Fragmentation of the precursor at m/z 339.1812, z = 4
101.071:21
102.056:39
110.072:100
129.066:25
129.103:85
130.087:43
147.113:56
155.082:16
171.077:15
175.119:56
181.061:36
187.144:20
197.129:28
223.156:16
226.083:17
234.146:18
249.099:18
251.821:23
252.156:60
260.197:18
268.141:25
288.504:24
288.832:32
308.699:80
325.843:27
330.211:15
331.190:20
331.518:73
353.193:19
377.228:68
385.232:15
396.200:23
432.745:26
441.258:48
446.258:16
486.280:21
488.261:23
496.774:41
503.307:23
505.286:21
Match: ENTQQHITARR
Confidence in the match: almost certain, 99%
Chemical formula: C54H92N22O19
Error: +3.5 ppm
Matched intensity: 49%
Bond coverage: 6 of 10
Protein's organism: Homo sapiens
Observed mass: 1352.696 Da
Interpreted peaks:
101.07,imm Q
102.06,a1
110.07,imm H
175.12,y1
226.08,b2-H2O
251.82,y6 3+
252.16,y4 2+
308.70,y5 2+
377.23,y6 2+
385.23,y3-NH3
432.75,y7-NH3 2+
441.26,y7 2+
486.28,y4-NH3
496.77,y8-NH3 2+
503.31,y4
505.29,y8 2+

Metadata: The sample originates from Homo sapiens. Sample details: material: stimulated saliva; extract: LysC and trypsin digest; method: nano-LC C18 reversed phase, Q Exactive HF, top12 DDA HCD. Digestion enzyme: trypsin. Fragment ions were generated by HCD.